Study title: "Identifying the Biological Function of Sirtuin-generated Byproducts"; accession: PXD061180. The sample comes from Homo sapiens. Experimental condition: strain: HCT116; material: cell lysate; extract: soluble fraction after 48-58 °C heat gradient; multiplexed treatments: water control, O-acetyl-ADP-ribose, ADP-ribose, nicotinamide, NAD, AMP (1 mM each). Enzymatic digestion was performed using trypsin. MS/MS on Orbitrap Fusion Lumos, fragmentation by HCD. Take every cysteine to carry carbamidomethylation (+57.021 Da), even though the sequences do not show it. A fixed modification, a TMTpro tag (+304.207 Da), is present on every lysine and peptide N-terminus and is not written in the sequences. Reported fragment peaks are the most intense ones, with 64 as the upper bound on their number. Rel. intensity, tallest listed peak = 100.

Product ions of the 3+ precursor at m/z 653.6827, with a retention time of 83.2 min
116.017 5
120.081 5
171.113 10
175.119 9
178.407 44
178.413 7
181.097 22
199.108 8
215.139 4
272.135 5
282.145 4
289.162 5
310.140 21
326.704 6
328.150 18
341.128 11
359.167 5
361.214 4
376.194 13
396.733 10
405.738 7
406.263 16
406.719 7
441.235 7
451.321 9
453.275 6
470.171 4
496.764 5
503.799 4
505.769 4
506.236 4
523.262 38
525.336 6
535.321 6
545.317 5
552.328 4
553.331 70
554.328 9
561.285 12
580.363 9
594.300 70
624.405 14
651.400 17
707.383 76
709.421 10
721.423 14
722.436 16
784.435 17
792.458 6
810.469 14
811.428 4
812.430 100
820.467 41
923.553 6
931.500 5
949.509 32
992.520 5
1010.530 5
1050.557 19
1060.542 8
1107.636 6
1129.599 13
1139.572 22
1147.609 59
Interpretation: TFVCPTEIIAFSNR
ID confidence: 99%
Also possible: none close
Mods: only the fixed ones
Molecular formula: C82[13C]7H140N20[15N]2O25S
Theoretical neutral mass: 1958.0256 Da
Bond coverage: 12 of 13
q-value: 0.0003
From protein: Peroxiredoxin-2 (PRDX2, P32119)
Observed mass: 1958.026 Da
Marked peaks:
imm(F)	120.081
int. PT-CO	171.113
y_1+	175.119
int. PT-H2O	181.097
int. PT	199.108
y_2-NH3+	272.135
y_2+	289.162
int. PTE-H2O	310.140
int. PTE	328.150
y_3-NH3+	359.167
y_3+	376.194
b_1+	406.263
int. PTEI	441.235
y_4-NH3+	506.236
y_4+	523.262
a_2+	525.336
b_2-H2O+	535.321
b_2+	553.331
y_5+	594.300
a_3+	624.405
y_6+	707.383
a_4+	784.435
b_4+	812.430
y_7+	820.467
y_8-H2O+	931.500
y_8+	949.509
b_6-H2O+	992.520
b_6+	1010.530
y_9+	1050.557
y_10-H2O+	1129.599
b_7+	1139.572
y_10+	1147.609